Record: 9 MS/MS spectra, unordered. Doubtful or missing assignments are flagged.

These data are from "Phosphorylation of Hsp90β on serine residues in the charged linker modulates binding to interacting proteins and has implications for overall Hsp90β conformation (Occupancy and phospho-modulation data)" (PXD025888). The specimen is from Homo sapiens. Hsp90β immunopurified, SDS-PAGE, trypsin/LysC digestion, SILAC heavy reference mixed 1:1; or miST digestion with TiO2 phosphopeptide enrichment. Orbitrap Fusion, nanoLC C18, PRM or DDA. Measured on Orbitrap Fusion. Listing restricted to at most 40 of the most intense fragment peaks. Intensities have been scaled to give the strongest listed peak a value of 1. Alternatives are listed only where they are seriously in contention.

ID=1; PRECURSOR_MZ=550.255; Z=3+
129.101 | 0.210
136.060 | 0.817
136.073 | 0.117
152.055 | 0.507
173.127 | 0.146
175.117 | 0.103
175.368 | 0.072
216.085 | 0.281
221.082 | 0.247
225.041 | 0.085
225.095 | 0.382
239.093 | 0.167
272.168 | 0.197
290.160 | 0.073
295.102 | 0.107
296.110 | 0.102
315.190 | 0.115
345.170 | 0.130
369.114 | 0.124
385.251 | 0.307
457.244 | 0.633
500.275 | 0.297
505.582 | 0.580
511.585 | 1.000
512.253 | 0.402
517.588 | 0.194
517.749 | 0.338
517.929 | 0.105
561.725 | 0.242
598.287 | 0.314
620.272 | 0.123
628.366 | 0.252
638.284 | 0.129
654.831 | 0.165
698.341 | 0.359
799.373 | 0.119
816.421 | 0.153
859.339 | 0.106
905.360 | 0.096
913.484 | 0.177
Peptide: HSLSGSS(+79.97)PGMKDIPR, possible; alternatively HSLS(+79.97)GSSPGMKDIPR, unlikely; alternatively HSLSGS(+79.97)SPGMKDIPR, unlikely
Same sequence; the site is what is uncertain.
From protein: Serine/arginine repetitive matrix protein 2 (SRRM2, Q9UQ35)
Species: Homo sapiens
Observed mass: 1647.743 Da
Ions assigned under the best match: y1 at 175.117 | b2 at 225.095 | y2 at 272.168 | internal SLSG at 345.170 | y3 at 385.251 | y8²⁺ at 457.244 | y4 at 500.275 | prec-H3PO4³⁺ at 517.588 | prec-H3PO4³⁺ iso1 at 517.929 | y5 at 628.366 | b7-H3PO4 at 638.284 | y7 at 816.421 | y8 at 913.484

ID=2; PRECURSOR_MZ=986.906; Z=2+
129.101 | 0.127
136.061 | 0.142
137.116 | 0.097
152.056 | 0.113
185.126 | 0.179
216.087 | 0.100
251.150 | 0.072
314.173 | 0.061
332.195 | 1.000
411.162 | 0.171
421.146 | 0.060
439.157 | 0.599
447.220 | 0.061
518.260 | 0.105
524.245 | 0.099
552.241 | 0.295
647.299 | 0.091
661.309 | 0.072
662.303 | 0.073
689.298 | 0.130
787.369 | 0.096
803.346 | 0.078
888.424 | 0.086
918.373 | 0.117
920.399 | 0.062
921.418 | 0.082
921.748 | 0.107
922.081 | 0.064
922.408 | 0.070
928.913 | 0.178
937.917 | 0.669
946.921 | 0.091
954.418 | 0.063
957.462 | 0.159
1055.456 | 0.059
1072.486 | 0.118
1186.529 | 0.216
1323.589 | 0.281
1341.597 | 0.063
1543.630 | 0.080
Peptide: (+42.01)-SGDHLHNDS(+79.97)QIEADFR(+10.01), confident
Calculated monoisotopic mass: 1971.7988 Da
Explained intensity: 79%
Cleavages seen: 11 of 15
From protein: DNA topoisomerase 1 (TOP1, P11387)
Species: Homo sapiens
Observed mass: 1971.797 Da
Order taken from the database: S1-H4, Q10-I11
Ions assigned: y1 at 185.126 | internal HL at 251.150 | internal IEA at 314.173 | y2 at 332.195 | a4 at 411.162 | b4-H2O at 421.146 | b4 at 439.157 | y3 at 447.220 | y4 at 518.260 | a5 at 524.245 | b5 at 552.241 | y5 at 647.299 | a6 at 661.309 | y11-H3PO4²⁺ at 662.303 | b6 at 689.298 | y13-H3PO4²⁺ at 787.369 | b7 at 803.346 | y7 at 888.424 | b8 at 918.373 | prec-H3PO4²⁺ at 937.917 | y8-H3PO4 at 957.462 | y8 at 1055.456 | y9-H3PO4 at 1072.486 | y10-H3PO4 at 1186.529 | y11-H3PO4 at 1323.589 | b14-H3PO4 at 1543.630

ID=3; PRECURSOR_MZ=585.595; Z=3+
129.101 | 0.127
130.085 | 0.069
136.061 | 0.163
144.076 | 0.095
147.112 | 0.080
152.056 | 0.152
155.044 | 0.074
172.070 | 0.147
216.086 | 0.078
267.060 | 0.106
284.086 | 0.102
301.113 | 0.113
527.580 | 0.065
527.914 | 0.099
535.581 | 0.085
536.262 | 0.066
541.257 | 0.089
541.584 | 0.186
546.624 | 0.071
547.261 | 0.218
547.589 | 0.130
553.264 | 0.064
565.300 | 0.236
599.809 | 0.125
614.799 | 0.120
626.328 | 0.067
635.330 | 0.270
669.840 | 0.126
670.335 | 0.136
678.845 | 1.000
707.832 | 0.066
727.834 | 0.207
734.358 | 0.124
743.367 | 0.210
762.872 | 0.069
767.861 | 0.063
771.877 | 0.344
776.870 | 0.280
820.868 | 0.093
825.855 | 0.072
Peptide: NGESAS(+79.97)PERDRESLK, confident
Calculated monoisotopic mass: 1753.7632 Da
Explained intensity: 55%
Cleavages seen: 5 of 14
From protein: Mediator of DNA damage checkpoint protein 1 (MDC1, Q14676)
Species: Homo sapiens
Observed mass: 1753.763 Da
Order taken from the database: S4-S6, P7-L14
Ions assigned: y1-H2O at 129.101 | y1-NH3 at 130.085 | a2 at 144.076 | y1 at 147.112 | b2-NH3 at 155.044 | b2 at 172.070 | b3-NH3 at 284.086 | b3 at 301.113 | y9²⁺ at 565.300 | y10-H3PO4²⁺ at 599.809 | y11-H3PO4²⁺ at 635.330 | y12-H3PO4²⁺ at 678.845 | y12²⁺ at 727.834 | y13-H3PO4²⁺ at 743.367 | y14-H3PO4²⁺ at 771.877 | y14²⁺ at 820.868

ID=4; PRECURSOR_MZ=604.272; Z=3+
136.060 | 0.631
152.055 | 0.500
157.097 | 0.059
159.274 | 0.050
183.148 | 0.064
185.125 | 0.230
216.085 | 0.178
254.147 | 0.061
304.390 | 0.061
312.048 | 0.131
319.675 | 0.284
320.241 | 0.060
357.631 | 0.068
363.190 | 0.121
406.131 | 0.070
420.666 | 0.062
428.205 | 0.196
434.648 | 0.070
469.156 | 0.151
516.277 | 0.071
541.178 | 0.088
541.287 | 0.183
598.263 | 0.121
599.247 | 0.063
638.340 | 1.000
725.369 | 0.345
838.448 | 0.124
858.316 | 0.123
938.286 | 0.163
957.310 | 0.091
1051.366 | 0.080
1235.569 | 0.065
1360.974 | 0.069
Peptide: no peptide assigned
Observed mass: 1809.794 Da

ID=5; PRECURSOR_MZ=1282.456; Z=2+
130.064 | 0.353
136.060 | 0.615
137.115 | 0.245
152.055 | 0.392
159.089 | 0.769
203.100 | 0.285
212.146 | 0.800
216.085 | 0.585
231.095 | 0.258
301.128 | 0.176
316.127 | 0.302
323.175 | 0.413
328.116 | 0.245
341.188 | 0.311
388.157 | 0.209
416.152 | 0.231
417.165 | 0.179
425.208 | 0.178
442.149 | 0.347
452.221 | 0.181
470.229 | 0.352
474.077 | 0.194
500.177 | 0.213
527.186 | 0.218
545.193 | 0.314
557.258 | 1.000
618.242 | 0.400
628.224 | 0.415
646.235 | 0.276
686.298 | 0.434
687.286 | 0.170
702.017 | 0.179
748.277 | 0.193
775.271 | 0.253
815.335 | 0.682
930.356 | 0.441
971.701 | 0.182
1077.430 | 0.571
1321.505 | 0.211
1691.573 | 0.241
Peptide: TEDGGWEWS(+79.97)DDEFDEESEEGK(+8.01), confident
Calculated monoisotopic mass: 2562.8951 Da
Explained intensity: 68%
Cleavages seen: 12 of 20
From protein: Serine/threonine-protein kinase OSR1 (OXSR1, O95747)
Species: Homo sapiens
Observed mass: 2562.897 Da
Order taken from the database: T1-E2, D3-W6, W8-D10, D11-E12, G20-K21
Ions assigned: y1-H2O at 137.115 | W immonium at 159.089 | a2 at 203.100 | y2 at 212.146 | b2 at 231.095 | internal GGW at 301.128 | internal WE at 316.127 | y3-H2O at 323.175 | b3-H2O at 328.116 | y3 at 341.188 | internal DGGW at 416.152 | b5-H2O at 442.149 | y4-H2O at 452.221 | y4 at 470.229 | y5 at 557.258 | a6 at 618.242 | b6-H2O at 628.224 | b6 at 646.235 | y6 at 686.298 | b7 at 775.271 | y7 at 815.335 | y8 at 930.356 | y9 at 1077.430 | y11 at 1321.505

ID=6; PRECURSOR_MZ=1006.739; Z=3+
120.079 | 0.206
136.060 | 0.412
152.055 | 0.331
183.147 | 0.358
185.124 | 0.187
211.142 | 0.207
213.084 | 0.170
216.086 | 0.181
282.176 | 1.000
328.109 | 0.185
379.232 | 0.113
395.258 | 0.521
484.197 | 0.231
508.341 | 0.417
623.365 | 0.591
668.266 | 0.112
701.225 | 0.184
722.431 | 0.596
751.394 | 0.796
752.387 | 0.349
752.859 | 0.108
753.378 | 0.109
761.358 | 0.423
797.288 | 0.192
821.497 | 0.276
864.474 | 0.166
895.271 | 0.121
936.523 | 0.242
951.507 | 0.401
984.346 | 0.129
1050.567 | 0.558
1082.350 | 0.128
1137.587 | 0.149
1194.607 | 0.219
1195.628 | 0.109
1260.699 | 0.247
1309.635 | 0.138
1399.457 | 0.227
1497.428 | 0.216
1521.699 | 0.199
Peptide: HS(+79.97)TSGTDEGEDGDEPDDGSNDVVDLLPR(+10.01), possible; alternatively HSTS(+79.97)GTDEGEDGDEPDDGSNDVVDLLPR(+10.01), unlikely; alternatively HSTSGT(+79.97)DEGEDGDEPDDGSNDVVDLLPR(+10.01), unlikely; alternatively HST(+79.97)SGTDEGEDGDEPDDGSNDVVDLLPR(+10.01), unlikely
Same sequence; the site is what is uncertain.
From protein: Cytoskeleton-associated protein 5 (CKAP5, Q14008)
Species: Homo sapiens
Observed mass: 3017.195 Da
Ions assigned under the best match: internal LP-CO at 183.147 | y1 at 185.124 | internal LP at 211.142 | internal PD at 213.084 | y2 at 282.176 | internal PDD at 328.109 | y3 at 395.258 | y4 at 508.341 | y5 at 623.365 | b7-H3PO4 at 668.266 | y6 at 722.431 | y14-NH3²⁺ at 752.859 | y14²⁺ at 761.358 | b8-H3PO4 at 797.288 | y7 at 821.497 | b8 at 895.271 | y8 at 936.523 | y9 at 1050.567 | y10 at 1137.587 | y11 at 1194.607 | y11 iso1 at 1195.628 | y12 at 1309.635 | b14-H3PO4 at 1399.457 | b14 at 1497.428 | y14 at 1521.699

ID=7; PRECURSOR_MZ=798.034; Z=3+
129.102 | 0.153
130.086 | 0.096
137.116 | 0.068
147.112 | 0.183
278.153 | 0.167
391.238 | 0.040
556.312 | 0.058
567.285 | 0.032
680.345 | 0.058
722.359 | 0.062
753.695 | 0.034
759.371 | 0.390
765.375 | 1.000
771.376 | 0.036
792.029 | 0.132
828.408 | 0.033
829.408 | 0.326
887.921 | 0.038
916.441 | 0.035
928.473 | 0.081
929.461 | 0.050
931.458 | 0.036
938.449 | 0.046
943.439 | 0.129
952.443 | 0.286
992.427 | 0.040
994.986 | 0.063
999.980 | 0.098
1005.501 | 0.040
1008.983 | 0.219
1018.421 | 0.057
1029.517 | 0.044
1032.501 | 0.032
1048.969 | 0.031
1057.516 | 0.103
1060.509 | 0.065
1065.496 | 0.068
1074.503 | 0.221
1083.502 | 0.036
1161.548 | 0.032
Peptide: unassigned
Observed mass: 2391.080 Da

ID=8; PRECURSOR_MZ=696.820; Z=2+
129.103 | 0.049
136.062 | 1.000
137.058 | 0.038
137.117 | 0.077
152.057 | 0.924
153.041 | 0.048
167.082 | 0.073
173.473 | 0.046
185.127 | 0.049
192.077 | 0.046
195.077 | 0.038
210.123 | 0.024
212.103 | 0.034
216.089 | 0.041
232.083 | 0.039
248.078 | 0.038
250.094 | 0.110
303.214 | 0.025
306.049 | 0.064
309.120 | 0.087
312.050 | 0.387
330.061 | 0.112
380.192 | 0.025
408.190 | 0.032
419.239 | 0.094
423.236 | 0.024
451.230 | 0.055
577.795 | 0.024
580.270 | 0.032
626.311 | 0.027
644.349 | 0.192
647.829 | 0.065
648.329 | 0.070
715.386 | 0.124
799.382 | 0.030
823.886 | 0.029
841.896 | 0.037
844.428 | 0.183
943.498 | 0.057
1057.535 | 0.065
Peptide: AS(+79.97)PNVEAPQPHR(+10.01), confident
Calculated monoisotopic mass: 1391.6222 Da
Explained intensity: 22%
Cleavages seen: 8 of 11
From protein: Lipopolysaccharide-responsive and beige-like anchor protein (LRBA, P50851)
Species: Homo sapiens
Observed mass: 1391.625 Da
Order taken from the database: A1-S2, P8-Q9, P10-H11
Ions assigned: y1 at 185.127 | y3 at 419.239 | b5-H3PO4 at 451.230 | y10²⁺ at 577.795 | b6-H3PO4 at 580.270 | y5 at 644.349 | prec-H3PO4²⁺ at 647.829 | prec-H3PO4²⁺ iso1 at 648.329 | y6 at 715.386 | y7 at 844.428 | y8 at 943.498 | y9 at 1057.535

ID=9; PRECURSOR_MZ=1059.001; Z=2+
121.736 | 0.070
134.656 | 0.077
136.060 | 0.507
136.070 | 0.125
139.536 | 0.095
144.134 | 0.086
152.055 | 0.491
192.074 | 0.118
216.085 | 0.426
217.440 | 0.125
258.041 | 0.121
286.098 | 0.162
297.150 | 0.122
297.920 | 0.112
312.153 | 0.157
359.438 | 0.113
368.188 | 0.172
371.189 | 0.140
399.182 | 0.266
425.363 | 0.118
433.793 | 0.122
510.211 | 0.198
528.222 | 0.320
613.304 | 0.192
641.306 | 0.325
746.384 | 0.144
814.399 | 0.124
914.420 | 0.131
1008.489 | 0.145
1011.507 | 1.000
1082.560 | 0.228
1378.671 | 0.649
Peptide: no reliable match
Observed mass: 2115.987 Da